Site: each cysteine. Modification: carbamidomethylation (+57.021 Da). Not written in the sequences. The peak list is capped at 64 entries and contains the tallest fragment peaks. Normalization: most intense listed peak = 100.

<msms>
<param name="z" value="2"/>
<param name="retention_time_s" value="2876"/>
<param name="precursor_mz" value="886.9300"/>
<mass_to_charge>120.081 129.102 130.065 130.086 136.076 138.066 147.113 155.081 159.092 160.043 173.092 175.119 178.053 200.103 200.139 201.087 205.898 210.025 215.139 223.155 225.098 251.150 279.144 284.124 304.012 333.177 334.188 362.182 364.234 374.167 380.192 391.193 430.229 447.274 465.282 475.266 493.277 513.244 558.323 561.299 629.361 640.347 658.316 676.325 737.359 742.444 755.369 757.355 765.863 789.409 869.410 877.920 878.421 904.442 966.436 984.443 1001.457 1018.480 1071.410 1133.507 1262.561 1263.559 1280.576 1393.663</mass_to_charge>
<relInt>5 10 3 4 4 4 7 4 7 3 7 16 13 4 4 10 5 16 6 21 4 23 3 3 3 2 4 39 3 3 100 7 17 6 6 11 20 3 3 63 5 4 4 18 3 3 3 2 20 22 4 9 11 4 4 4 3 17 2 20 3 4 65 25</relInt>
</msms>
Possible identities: {"ELHIFDNDLN[Deamidated]GISER": "99%"}
Elemental formula: C76H117N21O28
Monoisotopic mass: 1771.8377 Da
Bonds covered: 11 of 14
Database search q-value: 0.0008
Observed mass: 1771.845 Da
Order not shown by the fragments: E1-L2, G11-I12, S13-E14
What each peak is:
120.081  immonium F
175.119  y1
215.139  a2
223.155  int. LH-CO
251.150  int. LH
362.182  b3-H2O
364.234  int. LHI
374.167  y3-NH3
380.192  b3
391.193  y3
465.282  a4
475.266  b4-H2O
493.277  b4
513.244  int. HIFD
561.299  y5
640.347  b5
658.316  y6-H2O
676.325  y6
737.359  b6-H2O
755.369  b6
757.355  y13-NH3++
765.863  y13++
789.409  y7
869.410  b7
877.920  precursor-H2O++
878.421  precursor-NH3++
904.442  y8
966.436  b8-H2O
984.443  b8
1001.457  y9-NH3
1018.480  y9
1133.507  y10
1262.561  y11-H2O
1263.559  y11-NH3
1280.576  y11
1393.663  y12

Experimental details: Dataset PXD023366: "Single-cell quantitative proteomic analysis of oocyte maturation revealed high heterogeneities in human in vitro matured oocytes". Organism: Homo sapiens. Peptides were produced with trypsin as the protease. Spectra from Q Exactive HF, fragmentation method HCD.